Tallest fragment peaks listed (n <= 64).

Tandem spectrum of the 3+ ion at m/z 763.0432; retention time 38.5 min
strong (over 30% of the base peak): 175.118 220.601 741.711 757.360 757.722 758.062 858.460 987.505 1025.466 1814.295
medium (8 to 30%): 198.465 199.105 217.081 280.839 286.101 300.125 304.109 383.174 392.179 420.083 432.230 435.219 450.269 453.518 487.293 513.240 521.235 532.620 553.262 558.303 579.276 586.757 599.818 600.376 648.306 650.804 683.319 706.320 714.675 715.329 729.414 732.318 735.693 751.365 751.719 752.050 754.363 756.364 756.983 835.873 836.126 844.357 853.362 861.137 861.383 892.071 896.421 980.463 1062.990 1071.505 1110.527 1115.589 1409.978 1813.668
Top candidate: RQMHETLEM[+15.9949]KEEEIAQLR - 99%
Modified residues: oxidation on M9 | Elemental formula: C94H159N29O33S2 | Monoisotopic mass: 2286.1097 Da | Error: -0.8 ppm | Explained intensity: 35% | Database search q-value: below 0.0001 | From protein: Golgin subfamily A member 4 (GOLGA4, Q13439) | Precursor neutral mass: 2286.108 Da | Stretches of unproven order: R1-H4, E5-T6, A15-L17
Fragment matches: 175.118 -> y1+, 383.174 -> b6-H2O++, 392.179 -> b6++, 487.293 -> y4+, 513.240 -> b8++, 553.262 -> b4+, 558.303 -> y9++, 586.757 -> b9++, 600.376 -> y5+, 650.804 -> b10++, 706.320 -> b11-H2O++, 715.329 -> b11++, 729.414 -> y6+, 757.360 -> p-NH3+++, 844.357 -> b13++, 858.460 -> y7+, 896.421 -> b7+, 987.505 -> y8+, 1025.466 -> b8+, 1115.589 -> y9+

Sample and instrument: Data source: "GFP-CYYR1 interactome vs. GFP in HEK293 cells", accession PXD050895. The sample was taken from Homo sapiens. Conditions of this sample: strain: HEK293; material: cell lysate; extract: GFP-Trap affinity pull-down. Proteolysis was carried out with trypsin. Peptides were fragmented with HCD and the spectra were recorded on Q Exactive HF-X.